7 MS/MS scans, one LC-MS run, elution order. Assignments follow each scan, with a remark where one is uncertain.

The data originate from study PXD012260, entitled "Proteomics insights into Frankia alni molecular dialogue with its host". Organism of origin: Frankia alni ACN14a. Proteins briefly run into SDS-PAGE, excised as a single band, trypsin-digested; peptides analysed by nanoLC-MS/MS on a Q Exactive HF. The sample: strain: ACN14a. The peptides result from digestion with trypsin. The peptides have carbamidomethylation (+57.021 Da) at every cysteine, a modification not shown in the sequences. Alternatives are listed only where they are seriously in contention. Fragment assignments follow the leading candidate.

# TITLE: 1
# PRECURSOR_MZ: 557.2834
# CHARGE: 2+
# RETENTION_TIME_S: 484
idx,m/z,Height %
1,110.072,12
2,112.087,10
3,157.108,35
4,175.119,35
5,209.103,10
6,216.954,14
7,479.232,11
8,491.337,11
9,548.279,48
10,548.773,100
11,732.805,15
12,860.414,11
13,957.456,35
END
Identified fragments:
ion	m/z
y1 +R	175.119
y8	860.414
y9 +P	957.456
y9^2	479.232
y1-H2O	157.108
prec-H2O^2	548.279
prec-NH3^2	548.773
R-NH3 immonium	112.087
Candidate: RPPQMSGGQR (confidence 85%); alternatively something unlisted (confidence 15%)
Modified residues: none
Elemental formula: C44H76N18O14S
Calculated mass: 1112.5509 Da
Protein match: Sugar transport ATP-hydrolyzing subunit (Partial match) (FRAAL0961, Q0RS38)
Position in protein: 148-157

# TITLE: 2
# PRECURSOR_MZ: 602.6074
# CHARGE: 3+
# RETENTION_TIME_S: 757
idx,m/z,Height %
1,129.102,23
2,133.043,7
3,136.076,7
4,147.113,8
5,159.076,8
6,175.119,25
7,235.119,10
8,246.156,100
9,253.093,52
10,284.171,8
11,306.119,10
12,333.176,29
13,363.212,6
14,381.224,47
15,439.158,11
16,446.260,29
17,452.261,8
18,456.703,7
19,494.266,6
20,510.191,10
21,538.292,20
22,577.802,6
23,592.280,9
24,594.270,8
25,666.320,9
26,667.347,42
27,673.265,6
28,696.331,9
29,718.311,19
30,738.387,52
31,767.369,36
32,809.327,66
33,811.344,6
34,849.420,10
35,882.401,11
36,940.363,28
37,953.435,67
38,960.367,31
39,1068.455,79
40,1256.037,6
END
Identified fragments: -
Candidate: no reliable match
Seems to contain ions of: HDADAYTADAR, charge 2, m/z 603.26; its peaks: y1 175.119, y2 246.156, b2 253.093, b4 439.158, b5 510.191, y6 696.331, y7 767.369, y8 882.401, y9 953.435, b9 960.367, y10 1068.455

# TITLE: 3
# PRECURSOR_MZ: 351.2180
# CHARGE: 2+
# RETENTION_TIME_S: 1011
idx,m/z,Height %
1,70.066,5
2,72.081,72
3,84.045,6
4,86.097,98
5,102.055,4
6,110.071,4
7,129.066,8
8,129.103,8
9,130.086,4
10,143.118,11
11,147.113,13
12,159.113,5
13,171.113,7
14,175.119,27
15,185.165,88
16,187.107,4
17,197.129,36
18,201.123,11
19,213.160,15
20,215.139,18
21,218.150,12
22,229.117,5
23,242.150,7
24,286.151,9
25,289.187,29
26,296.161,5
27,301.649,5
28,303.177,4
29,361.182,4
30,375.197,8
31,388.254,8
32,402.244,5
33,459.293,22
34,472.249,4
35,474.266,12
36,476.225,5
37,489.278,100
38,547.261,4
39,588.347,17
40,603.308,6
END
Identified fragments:
ion	m/z
y1 +R	175.119
y3 +AG	303.177
y5 +VS	489.278
y6 +V	588.347
b2 +LV	213.160
y3-NH3	286.151
y5-NH3	472.249
a2	185.165
internal-AG	129.066
internal-VS-CO	159.113
internal-VS	187.107
V immonium	72.081
L/I immonium	86.097
Candidate: LVVSAGR (confidence 40%); alternatively LVSAGVR (confidence 20%); alternatively something unlisted (confidence 40%)
More than one sequence is compatible with the scan.

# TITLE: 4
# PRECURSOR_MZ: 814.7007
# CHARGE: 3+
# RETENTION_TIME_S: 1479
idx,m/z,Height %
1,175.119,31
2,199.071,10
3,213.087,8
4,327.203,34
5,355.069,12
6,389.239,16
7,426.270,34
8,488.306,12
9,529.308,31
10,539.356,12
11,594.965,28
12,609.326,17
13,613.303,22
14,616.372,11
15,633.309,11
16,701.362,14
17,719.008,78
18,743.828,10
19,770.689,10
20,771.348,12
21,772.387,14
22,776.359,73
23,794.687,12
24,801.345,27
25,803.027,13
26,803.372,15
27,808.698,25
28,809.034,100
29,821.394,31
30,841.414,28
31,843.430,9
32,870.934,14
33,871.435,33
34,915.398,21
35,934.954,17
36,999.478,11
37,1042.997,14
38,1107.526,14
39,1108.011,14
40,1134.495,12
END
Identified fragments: -
Candidate: no reliable match

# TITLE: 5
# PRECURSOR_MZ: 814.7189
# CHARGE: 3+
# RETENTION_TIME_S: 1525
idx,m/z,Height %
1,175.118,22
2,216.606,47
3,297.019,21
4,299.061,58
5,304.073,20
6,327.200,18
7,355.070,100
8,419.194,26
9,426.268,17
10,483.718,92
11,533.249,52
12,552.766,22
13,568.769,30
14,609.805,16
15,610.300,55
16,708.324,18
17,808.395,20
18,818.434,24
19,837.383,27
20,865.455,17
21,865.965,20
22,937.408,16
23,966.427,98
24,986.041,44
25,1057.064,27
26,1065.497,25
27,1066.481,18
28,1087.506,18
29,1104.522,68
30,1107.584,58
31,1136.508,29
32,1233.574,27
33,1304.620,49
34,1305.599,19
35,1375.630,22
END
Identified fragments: -
Candidate: none found

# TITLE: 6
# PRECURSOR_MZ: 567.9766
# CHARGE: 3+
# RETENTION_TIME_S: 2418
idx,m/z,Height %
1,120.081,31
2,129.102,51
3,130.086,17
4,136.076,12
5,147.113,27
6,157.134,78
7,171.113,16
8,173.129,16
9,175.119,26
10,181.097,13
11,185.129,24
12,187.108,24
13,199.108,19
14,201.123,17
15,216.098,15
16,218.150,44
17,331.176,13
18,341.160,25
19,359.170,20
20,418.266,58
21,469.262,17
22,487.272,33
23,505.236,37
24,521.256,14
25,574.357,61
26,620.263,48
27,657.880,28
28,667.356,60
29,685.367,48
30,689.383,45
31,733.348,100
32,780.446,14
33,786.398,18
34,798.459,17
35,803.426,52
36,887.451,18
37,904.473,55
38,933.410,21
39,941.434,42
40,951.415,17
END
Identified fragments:
ion	m/z
y1 +R	175.119
y10	904.473
b8	685.367
b9 +I	798.459
y10-NH3	887.451
b8-H2O	667.356
b9-H2O	780.446
Candidate: AGVVGLGMIGGGVAVSMAR (confidence 55%); alternatively something unlisted (confidence 45%)

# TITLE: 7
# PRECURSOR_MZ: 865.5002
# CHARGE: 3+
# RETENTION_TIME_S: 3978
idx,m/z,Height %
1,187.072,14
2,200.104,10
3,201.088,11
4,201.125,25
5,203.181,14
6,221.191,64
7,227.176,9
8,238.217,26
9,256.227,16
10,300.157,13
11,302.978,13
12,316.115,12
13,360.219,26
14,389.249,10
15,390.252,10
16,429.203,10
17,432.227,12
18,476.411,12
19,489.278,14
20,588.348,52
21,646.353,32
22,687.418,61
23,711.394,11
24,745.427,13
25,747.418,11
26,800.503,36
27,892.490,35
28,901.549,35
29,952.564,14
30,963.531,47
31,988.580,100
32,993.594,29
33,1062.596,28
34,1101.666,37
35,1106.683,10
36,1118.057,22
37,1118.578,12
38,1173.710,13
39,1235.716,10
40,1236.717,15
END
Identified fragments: -
Candidate: none found
Seems to contain ions of: KPLLIIAEDIEGEALSTLVVNSIR, charge 3, m/z 865.17; its peaks: y4 489.278, y5 588.348, y6 687.418, y7 800.503, y8 901.549, y9 988.580, b9 993.594, y10 1101.666, b10 1106.683